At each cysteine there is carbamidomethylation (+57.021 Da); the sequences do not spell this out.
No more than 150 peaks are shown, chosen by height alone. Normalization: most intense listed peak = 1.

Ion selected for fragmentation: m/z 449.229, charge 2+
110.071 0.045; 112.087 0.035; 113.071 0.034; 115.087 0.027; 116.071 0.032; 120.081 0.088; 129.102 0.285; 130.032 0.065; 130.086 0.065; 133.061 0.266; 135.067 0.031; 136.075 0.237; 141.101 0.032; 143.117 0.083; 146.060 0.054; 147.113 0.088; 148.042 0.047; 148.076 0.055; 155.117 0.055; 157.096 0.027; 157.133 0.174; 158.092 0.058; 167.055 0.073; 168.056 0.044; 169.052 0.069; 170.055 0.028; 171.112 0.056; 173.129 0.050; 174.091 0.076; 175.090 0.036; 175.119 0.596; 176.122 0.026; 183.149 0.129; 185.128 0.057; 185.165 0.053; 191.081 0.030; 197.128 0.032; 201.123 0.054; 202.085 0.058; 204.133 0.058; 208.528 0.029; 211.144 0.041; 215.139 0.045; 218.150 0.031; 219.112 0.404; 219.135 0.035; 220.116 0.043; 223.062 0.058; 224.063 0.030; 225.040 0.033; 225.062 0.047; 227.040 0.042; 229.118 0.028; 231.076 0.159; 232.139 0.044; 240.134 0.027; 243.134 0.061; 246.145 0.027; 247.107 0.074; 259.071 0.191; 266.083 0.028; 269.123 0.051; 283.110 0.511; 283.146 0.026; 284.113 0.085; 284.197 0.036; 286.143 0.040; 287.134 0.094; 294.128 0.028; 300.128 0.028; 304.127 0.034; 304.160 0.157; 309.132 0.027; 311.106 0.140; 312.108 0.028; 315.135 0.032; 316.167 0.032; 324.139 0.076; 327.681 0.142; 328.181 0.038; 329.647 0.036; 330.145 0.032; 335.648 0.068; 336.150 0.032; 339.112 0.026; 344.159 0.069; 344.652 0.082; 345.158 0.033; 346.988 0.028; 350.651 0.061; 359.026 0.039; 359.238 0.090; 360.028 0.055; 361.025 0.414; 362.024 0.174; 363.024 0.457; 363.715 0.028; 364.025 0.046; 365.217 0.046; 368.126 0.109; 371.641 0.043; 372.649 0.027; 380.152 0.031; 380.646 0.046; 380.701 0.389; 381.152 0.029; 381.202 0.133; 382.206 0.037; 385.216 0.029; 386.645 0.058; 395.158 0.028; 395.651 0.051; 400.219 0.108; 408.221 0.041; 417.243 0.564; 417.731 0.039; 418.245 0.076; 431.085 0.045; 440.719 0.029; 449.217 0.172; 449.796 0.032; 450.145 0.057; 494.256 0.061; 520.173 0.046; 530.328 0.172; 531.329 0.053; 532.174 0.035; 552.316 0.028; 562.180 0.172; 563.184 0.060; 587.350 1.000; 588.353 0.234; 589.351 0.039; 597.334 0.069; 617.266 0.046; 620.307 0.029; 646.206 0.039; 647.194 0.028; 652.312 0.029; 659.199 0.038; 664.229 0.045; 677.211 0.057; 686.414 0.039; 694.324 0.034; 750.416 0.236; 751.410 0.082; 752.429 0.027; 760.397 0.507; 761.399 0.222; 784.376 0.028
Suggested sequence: M(ox)YGILER
Match confidence: 0.99
Elemental formula: C39H64N10O12S | Theoretical neutral mass: 896.4426 Da | Share of listed intensity explained: 34% | Order taken from the database: none
Peak assignments: immonium R-NH3 112.087, immonium Y 136.075, y1-NH3 158.092, y1 175.119, y1+i 176.122, b2-CH4SO 247.107, a2 283.110, a2+i 284.113, internal-GIL 284.197, y2-NH3 287.134, b3-CH4SO 304.127, y2 304.160, b2 311.106, b2+i 312.108, b3 368.126, y3-NH3 400.219, y3 417.243, y3+i 418.245, p-NH3(2+) 440.719, y4 530.328, y4+i 531.329, y5 587.350, y5+i 588.353, y5+2i 589.351, y6 750.416

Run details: The proteins had been digested by trypsin. Spectra were recorded on Q Exactive using HCD fragmentation.